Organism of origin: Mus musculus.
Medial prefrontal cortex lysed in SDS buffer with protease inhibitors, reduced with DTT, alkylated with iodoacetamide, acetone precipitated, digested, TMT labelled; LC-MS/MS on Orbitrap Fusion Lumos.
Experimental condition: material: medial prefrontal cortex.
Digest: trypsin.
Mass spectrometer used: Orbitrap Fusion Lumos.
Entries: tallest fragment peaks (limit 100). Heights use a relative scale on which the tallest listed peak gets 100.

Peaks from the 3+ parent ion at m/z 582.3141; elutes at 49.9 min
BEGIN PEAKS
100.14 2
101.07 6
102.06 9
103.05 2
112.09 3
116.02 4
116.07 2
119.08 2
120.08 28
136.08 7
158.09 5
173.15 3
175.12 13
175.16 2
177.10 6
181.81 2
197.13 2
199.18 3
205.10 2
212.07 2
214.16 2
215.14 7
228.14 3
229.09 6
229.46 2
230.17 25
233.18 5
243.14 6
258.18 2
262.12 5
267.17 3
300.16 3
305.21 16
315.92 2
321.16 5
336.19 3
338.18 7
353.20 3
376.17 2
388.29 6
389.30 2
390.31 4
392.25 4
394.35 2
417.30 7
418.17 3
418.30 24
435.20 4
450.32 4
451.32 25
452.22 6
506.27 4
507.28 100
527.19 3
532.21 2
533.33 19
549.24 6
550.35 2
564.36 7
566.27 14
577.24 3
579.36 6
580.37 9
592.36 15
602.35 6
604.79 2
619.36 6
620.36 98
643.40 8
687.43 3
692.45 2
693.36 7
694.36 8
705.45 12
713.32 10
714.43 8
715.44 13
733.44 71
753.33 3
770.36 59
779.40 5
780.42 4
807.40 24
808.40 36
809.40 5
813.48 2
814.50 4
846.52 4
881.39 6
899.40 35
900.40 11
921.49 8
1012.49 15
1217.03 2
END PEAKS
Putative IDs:
1. [TMTpro]-SDLLLEGFNNYR (99%)
Mods: a TMTpro tag on the N-terminus; Mass error: +5.1 ppm; Intensity explained: 62%; Observed mass: 1743.920 Da; Order taken from the database: G7-F8
Assigned peaks: 102.06 immonium E | 112.09 immonium R-NH3 | 120.08 immonium F | 136.08 immonium Y | 158.09 y1-NH3 | 175.12 y1 | 177.10 int. GF-CO | 205.10 int. GF | 215.14 int. LE-CO | 229.09 int. NN | 243.14 int. LE | 262.12 int. FN | 300.16 int. LEG | 305.21 whole tag | 321.16 y2-NH3 | 338.18 y2 | 392.25 b1 | 435.20 y3-NH3 | 452.22 y3 | 507.28 b2 | 549.24 y4-NH3 | 566.27 y4 | 592.36 a3 | 602.35 b3-H2O | 620.36 b3 | 705.45 a4 | 715.44 b4-H2O | 733.44 b4 | 753.33 y6-NH3 | 770.36 y6 | 846.52 b5 | 881.39 y7-H2O | 899.40 y7 | 1012.49 y8